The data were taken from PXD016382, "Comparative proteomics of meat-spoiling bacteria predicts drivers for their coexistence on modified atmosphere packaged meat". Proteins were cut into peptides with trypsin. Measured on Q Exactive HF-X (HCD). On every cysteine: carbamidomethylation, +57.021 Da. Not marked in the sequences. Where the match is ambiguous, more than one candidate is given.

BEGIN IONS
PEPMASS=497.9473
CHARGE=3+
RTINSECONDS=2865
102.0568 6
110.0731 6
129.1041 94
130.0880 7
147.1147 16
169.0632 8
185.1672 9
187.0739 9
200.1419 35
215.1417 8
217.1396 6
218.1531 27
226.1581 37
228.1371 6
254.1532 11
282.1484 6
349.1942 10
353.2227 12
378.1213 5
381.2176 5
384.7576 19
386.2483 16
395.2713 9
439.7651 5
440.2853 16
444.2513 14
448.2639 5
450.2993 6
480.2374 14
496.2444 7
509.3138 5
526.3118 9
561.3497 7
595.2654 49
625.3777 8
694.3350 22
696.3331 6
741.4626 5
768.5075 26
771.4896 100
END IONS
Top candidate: IEEELHALIPEAK
Estimated probability: 0.90
Calculated mass: 1490.7981 Da | Matched intensity: 33% | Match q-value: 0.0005 | Protein: Replication restart protein PriA (priA, A0AAW9K0J3) | Location: 568-580 | Neutral mass: 1490.820 Da
Annotated peaks: 102.06 immonium E | 110.07 immonium H | 129.10 y1-H2O | 130.09 y1-NH3 | 147.11 y1 | 200.14 y2-H2O | 215.14 a2 | 218.15 y2 | 439.77 y8++ | 444.25 y4 | 741.46 y7